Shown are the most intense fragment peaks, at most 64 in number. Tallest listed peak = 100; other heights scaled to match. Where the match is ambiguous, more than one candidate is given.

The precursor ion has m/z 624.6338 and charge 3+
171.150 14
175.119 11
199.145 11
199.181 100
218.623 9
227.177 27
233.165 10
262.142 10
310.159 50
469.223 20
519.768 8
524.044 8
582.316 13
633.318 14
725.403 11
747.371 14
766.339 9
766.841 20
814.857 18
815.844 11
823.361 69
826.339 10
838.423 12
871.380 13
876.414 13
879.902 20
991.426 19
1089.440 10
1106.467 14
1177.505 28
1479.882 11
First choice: IINK(bio)ADDENNEKDK (confidence 90%)
PTMs: biotinylation on K4 | Theoretical neutral mass: 1870.8731 Da | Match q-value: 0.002 | Neutral mass: 1870.880 Da | Stretches of unproven order: N10-K12, D13-K14
Identified fragments: [(199.181, "a2"), (227.177, "b2"), (262.142, "y2"), (469.223, "int. NK(bio)"), (633.318, "y5"), (747.371, "y6"), (766.339, "y11++"), (814.857, "y12-NH3++"), (823.361, "y12++"), (871.380, "y13-NH3++"), (876.414, "y7"), (879.902, "y13++"), (991.426, "y8"), (1089.440, "y9-NH3"), (1106.467, "y9"), (1177.505, "y10")]

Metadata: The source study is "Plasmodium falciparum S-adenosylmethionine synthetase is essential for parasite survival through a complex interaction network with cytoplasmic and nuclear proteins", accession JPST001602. The proteins were cleaved with trypsin. Ions fragmented via HCD.